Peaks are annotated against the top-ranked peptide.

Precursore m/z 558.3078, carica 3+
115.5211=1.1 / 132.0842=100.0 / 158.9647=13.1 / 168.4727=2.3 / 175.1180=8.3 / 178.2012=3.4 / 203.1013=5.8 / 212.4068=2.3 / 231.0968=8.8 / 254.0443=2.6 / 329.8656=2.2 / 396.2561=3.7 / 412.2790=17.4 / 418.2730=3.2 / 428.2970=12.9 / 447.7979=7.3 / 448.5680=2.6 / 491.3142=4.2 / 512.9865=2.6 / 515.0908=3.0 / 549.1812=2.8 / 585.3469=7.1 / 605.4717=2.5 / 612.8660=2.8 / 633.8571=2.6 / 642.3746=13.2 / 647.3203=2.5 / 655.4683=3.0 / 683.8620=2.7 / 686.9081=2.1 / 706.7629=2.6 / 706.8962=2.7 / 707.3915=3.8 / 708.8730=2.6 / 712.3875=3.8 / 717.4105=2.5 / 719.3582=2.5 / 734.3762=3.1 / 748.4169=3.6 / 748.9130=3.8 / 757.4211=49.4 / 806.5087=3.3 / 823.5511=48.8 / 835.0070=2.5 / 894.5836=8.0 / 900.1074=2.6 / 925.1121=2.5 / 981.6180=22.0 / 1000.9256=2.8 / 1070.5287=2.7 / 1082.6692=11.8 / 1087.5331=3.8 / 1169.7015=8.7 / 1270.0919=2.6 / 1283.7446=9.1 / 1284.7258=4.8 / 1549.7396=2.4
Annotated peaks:
132.0842	a1
175.1180	y1
203.1013	internal TE-CO
231.0968	internal TE
412.2790	y7++
428.2970	y3
447.7979	y8++
491.3142	y9++
633.8571	y12-NH3++
642.3746	y12++
706.8962	y13++
707.3915	y13++ iso1
748.4169	y14-H2O++
748.9130	y14-NH3++
757.4211	y14++
823.5511	y7
894.5836	y8
981.6180	y9
1082.6692	y10
1169.7015	y11
1283.7446	y12
Sequence: (me2)-MTENSTSAPAAK(me2)PK(me2)R
Estimated confidence: 0.90
Monoisotopic mass: 1671.8978 Da; Precursor error: +2.3 ppm; Bonds covered: 10 of 14; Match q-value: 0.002; Measured neutral mass: 1671.902 Da

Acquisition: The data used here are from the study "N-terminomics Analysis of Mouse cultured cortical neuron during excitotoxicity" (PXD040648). This sample is of Mus musculus origin. Sample conditions: strain: C57BL/6; material: primary cortical neurons (embryonic, 7 days in vitro); medium: neurobasal medium with B27; extract: N-terminal peptide enrichment (TAILS); fraction: fraction 2. Proteolysis was carried out with trypsin. Instrument and fragmentation method: LTQ Orbitrap, HCD.